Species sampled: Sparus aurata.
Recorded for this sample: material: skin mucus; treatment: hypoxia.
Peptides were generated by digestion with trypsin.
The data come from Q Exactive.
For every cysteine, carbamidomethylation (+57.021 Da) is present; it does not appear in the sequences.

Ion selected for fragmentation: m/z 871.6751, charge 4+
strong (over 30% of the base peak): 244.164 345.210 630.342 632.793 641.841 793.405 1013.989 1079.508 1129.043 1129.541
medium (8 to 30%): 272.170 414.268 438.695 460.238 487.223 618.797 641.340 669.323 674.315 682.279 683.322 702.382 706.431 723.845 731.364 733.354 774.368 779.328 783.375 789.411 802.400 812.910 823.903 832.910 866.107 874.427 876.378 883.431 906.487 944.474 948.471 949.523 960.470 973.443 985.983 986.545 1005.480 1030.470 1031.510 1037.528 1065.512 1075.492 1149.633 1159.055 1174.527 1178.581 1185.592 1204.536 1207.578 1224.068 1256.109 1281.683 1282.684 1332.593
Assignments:
- y3, 345.210
- y4, 460.238
- y6, 630.342
- b7, 682.279
- b8, 779.328
- y7, 793.405
- b9, 876.378
- y8, 906.487
- b10, 973.443
- y9, 1037.528
- y22(2+), 1159.055
- b24(2+), 1174.527
- y23(2+), 1207.578
- b25(2+), 1224.068
- y24(2+), 1256.109
Rank 1: SYGPGYGPPPPPPGEYGGHAESPVVMLYGLDPTK - 0.90
Modified residues: none | Chemical formula: C161H231N37O48S | Precursor mass error: +6.3 ppm | Cleavages seen: 13 of 33 | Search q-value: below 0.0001 | From protein: Heterogeneous nuclear ribonucleoprotein L (HNRNPL, A0A671URG9) | Taxon: Sparus aurata | Observed mass: 3482.671 Da | Residues the ladder does not order: S1-G7, P13-V24, G29-L30, P32-K34